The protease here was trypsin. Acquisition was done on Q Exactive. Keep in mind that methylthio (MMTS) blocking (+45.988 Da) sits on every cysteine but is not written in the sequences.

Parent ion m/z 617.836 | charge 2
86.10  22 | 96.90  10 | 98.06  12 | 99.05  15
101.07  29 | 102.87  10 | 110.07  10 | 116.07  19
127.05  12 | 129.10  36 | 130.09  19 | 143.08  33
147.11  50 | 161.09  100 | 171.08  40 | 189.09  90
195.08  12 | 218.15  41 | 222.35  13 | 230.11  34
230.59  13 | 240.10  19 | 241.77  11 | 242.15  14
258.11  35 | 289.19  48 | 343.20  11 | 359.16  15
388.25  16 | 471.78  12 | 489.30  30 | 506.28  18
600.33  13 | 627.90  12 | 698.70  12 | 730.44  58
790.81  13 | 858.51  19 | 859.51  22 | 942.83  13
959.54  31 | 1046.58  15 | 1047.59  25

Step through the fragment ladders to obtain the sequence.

Converting the precursor at m/z 617.836 (2+) to neutral mass gives 1233.657 Da.

y series, read from the C-terminus, beginning at water plus a proton (19.018):
y1 147.11: +128.09 = K
y2 218.15: +71.04 = A
y3 289.19: +71.04 = A
y4 388.25: +99.06 = V
y5 489.30: +101.05 = T
y7 730.44: +241.14 = possibly L/I + Q
y8 858.51: +128.07 = Q
y9 959.54: +101.03 = T
y10 1046.58: +87.04 = S
Spacing between the final y ion and MH+: 188.08 = possibly S + T

Reading, N- to C-terminus: (188.08 Da)STQ(241.14 Da)TVAAK (unresolved stretches are given as masses).

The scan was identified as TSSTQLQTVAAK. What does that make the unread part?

Gap 188.08 -> TS (188.080)
Gap 241.14 -> LQ (241.143)
The peptide's calculated mass is 1233.656 Da.

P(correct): 0.99
Labelled peaks:
m/z 147.11: y1 +K
m/z 218.15: y2 +A
m/z 289.19: y3 +A
m/z 388.25: y4 +V
m/z 489.30: y5 +T
m/z 730.44: y7 +LQ
m/z 858.51: y8 +Q
m/z 959.54: y9 +T
m/z 1046.58: y10 +S
m/z 189.09: b2 +TS
m/z 129.10: y1-18
m/z 130.09: y1-17
m/z 600.33: y6-17
m/z 171.08: b2-18
m/z 258.11: b3-18
m/z 359.16: b4-18
m/z 161.09: a2
m/z 143.08: internal AA
m/z 230.11: internal TQ
m/z 242.15: internal QL
m/z 343.20: internal TQL
m/z 86.10: imm L/I
m/z 101.07: imm Q